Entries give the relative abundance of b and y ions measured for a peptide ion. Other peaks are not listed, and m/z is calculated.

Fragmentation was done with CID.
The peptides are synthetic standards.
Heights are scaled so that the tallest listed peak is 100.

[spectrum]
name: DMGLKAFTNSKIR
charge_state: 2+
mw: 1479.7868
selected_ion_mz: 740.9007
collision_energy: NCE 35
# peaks
247.075   5% b2;
288.203   2% y2;
304.096   18% b3;
308.660   1% b6^2;
382.194   1% b7^2;
416.298   2% y3;
417.180   7% b4;
433.248   1% y7^2;
468.767   1% y8^2;
503.330   4% y4;
532.814   19% y9^2;
533.255   19% b10^2;
545.275   3% b5;
589.356   9% y10^2;
597.303   1% b11^2;
616.312   12% b6;
617.373   24% y5;
617.867   24% y11^2;
653.845   2% b12^2;
683.387   100% y12^2;
718.421   20% y6;
763.381   5% b7;
864.428   1% b8;
865.489   38% y7;
936.526   79% y8;
978.471   1% b9;
1064.621   26% y9;
1065.503   15% b10;
1177.705   1% y10;
1193.598   2% b11;
1234.727   3% y11;
1306.682   3% b12;
1365.767   1% y12

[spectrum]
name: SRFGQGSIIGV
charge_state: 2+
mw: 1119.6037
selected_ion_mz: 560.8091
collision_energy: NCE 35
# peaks
175.108   15% y2;
244.140   6% b2;
288.192   29% y3;
317.159   1% b6^2;
360.675   1% b7^2;
391.209   3% b3;
401.276   5% y4;
417.217   18% b8^2;
448.230   3% b4;
473.759   86% b9^2;
488.308   15% y5;
502.270   47% b10^2;
517.293   1% y10^2;
545.329   5% y6;
576.289   13% b5;
633.310   6% b6;
673.388   2% y7;
720.342   11% b7;
730.409   2% y8;
833.426   100% b8;
877.478   11% y9;
946.510   72% b9;
1003.532   5% b10

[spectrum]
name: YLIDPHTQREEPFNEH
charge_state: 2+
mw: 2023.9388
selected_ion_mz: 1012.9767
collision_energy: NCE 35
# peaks
277.155   1% b2;
285.119   1% y2;
390.239   1% b3;
399.162   1% y3;
484.745   1% b8^2;
505.266   2% b4;
529.239   1% y8^2;
546.231   1% y4;
602.318   1% b5;
627.317   1% b10^2;
643.283   15% y5;
691.839   1% b11^2;
712.321   3% y11^2;
739.377   1% b6;
740.365   1% b12^2;
760.847   100% y12^2;
772.326   1% y6;
813.899   1% b13^2;
818.361   4% y13^2;
840.425   1% b7;
870.921   2% b14^2;
874.903   2% y14^2;
901.369   1% y7;
931.445   1% y15^2;
935.442   17% b15^2;
968.484   1% b8;
1057.470   2% y8;
1124.585   1% b9;
1185.528   2% y9;
1253.627   3% b10;
1286.576   5% y10;
1382.670   17% b11;
1423.635   1% y11;
1479.723   1% b12;
1520.688   7% y12;
1626.791   1% b13;
1635.715   1% y13;
1740.834   1% b14;
1748.799   1% y14;
1861.883   1% y15;
1869.877   2% b15

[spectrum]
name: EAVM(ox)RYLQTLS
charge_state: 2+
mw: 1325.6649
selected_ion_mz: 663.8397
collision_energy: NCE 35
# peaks
201.087   1% b2;
219.134   1% y2;
300.155   1% b3;
302.150   1% b5^2;
320.182   3% y3;
440.223   1% b7^2;
440.748   1% y7^2;
447.191   1% b4;
448.240   6% y4;
504.253   3% b8^2;
514.266   1% y8^2;
554.776   56% b9^2;
561.324   5% y5;
563.800   1% y9^2;
611.318   100% b10^2;
724.388   1% y6;
766.355   2% b6;
879.439   9% b7;
880.489   5% y7;
1007.498   12% b8;
1027.524   1% y8;
1108.546   5% b9;
1126.593   1% y9;
1221.630   1% b10

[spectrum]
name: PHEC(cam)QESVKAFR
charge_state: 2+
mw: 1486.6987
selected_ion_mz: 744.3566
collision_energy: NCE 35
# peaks
235.119   27% b2;
322.187   6% y2;
354.214   1% y6^2;
364.162   8% b3;
391.150   1% b6^2;
393.224   15% y3;
418.735   1% y7^2;
434.666   1% b7^2;
484.201   1% b8^2;
521.319   18% y4;
524.192   3% b4;
548.248   1% b9^2;
562.779   2% y9^2;
620.388   6% y5;
627.301   22% y10^2;
652.251   6% b5;
657.301   2% b11^2;
695.830   100% y11^2;
707.420   23% y6;
781.293   12% b6;
836.462   13% y7;
868.325   4% b7;
964.521   14% y8;
967.394   13% b8;
1095.489   7% b9;
1124.552   41% y9;
1166.526   3% b10;
1253.594   57% y10;
1313.594   7% b11;
1390.653   1% y11

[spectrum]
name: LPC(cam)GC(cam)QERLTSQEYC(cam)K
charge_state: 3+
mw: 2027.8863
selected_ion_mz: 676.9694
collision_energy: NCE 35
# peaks
211.144   1% b2;
300.128   1% y4^2;
307.143   3% y2;
364.158   1% y5^2;
371.175   4% b3;
407.674   1% y6^2;
428.196   1% b4;
458.197   1% y7^2;
470.207   6% y3;
501.218   3% b8^2;
557.760   3% b9^2;
588.227   1% b5;
592.790   4% y9^2;
599.249   6% y4;
608.284   3% b10^2;
657.311   4% y10^2;
715.829   2% b12^2;
716.285   2% b6;
721.341   4% y11^2;
727.308   2% y5;
780.351   9% b13^2;
801.356   7% y12^2;
814.340   7% y6;
829.867   49% y13^2;
845.328   1% b7;
861.882   2% b14^2;
909.882   100% y14^2;
915.388   4% y7;
941.898   2% b15^2;
958.408   36% y15^2;
1001.429   1% b8;
1028.472   2% y8;
1114.513   1% b9;
1184.573   1% y9;
1215.561   1% b10;
1302.593   1% b11;
1313.615   1% y10;
1430.651   1% b12;
1559.694   1% b13;
1601.705   1% y12

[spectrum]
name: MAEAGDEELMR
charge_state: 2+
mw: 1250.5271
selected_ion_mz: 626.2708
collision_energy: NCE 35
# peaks
175.119   1% y1;
203.085   16% b2;
306.159   22% y2;
332.127   26% b3;
339.168   8% y5^2;
403.165   28% b4;
419.243   20% y3;
425.192   4% y7^2;
460.186   6% b5;
525.232   43% y9^2;
548.286   29% y4;
560.751   28% y10^2;
575.213   20% b6;
677.329   27% y5;
704.256   24% b7;
792.356   26% y6;
833.298   7% b8;
849.377   100% y7;
920.414   72% y8;
946.382   18% b9;
1049.457   55% y9;
1077.423   18% b10;
1120.494   11% y10

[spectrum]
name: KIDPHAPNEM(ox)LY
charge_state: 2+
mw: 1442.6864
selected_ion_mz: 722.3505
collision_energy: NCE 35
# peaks
242.186   1% b2;
295.165   3% y2;
357.213   57% b3;
380.211   1% b7^2;
437.233   1% b8^2;
442.201   2% y3;
454.266   4% b4;
495.721   1% y8^2;
501.754   1% b9^2;
544.247   2% y9^2;
571.243   4% y4;
575.271   20% b10^2;
591.325   22% b5;
631.814   59% b11^2;
658.303   2% y11^2;
662.362   61% b6;
685.286   1% y5;
759.415   1% b7;
782.339   69% y6;
853.376   18% y7;
873.458   2% b8;
990.435   3% y8;
1002.500   7% b9;
1087.488   100% y9;
1149.536   2% b10;
1202.515   4% y10;
1262.620   1% b11;
1315.599   1% y11

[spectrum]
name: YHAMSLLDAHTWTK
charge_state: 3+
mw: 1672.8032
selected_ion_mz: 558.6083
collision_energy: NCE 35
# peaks
217.624   1% y3^2;
248.160   2% y2;
252.107   1% b4^2;
268.147   1% y4^2;
295.623   1% b5^2;
301.130   30% b2;
336.677   3% y5^2;
352.165   1% b6^2;
372.167   22% b3;
372.195   22% y6^2;
408.707   1% b7^2;
429.709   3% y7^2;
434.240   3% y3;
466.221   2% b8^2;
501.739   1% b9^2;
503.207   1% b4;
535.287   10% y4;
570.269   1% b10^2;
586.309   10% y10^2;
590.239   1% b5;
620.793   2% b11^2;
651.829   16% y11^2;
672.346   7% y5;
687.348   100% y12^2;
703.323   7% b6;
713.832   2% b12^2;
743.383   5% y6;
755.877   8% y13^2;
764.356   4% b13^2;
816.407   2% b7;
858.410   12% y7;
931.434   9% b8;
971.495   4% y8;
1002.471   2% b9;
1084.579   1% y9;
1139.530   1% b10;
1171.611   1% y10;
1240.578   1% b11;
1302.651   1% y11;
1373.688   1% y12